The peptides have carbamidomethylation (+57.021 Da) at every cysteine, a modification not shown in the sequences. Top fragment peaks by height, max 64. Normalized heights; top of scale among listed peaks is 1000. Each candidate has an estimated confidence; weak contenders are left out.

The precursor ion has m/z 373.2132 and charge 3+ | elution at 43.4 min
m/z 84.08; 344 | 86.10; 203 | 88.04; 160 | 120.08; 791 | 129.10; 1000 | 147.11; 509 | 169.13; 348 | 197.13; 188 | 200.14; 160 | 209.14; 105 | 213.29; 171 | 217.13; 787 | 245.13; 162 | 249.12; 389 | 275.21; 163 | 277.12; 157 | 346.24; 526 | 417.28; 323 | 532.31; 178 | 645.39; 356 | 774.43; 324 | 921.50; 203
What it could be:
1. VPFEIDAAKK [99%]
Modifications: none | Elemental formula: C52H84N12O15 | Theoretical neutral mass: 1116.6179 Da | Precursor error: -0.1 ppm | Explained intensity: 98% | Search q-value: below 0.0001 | Protein match: Small ribosomal subunit protein bS16 (rpsP, A0A4Y4B6K9)
Peak identities: 147.11: y1, 275.21: y2, 346.24: y3, 417.28: y4, 209.14: y4++, 532.31: y5, 645.39: y6, 774.43: y7, 921.50: y8, 197.13: b2, 129.10: y1-H2O, 169.13: a2, 200.14: int AK, 217.13: int PF-CO, 245.13: int PF, 249.12: int FE-CO, 277.12: int FE, 84.08: K-NH3 immonium, 86.10: L/I immonium, 88.04: D immonium, 120.08: F immonium

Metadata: Origin (species): Microbacterium sp. Sample conditions: strain: Viu2A. Digested with trypsin. Which instrument? Q Exactive HF.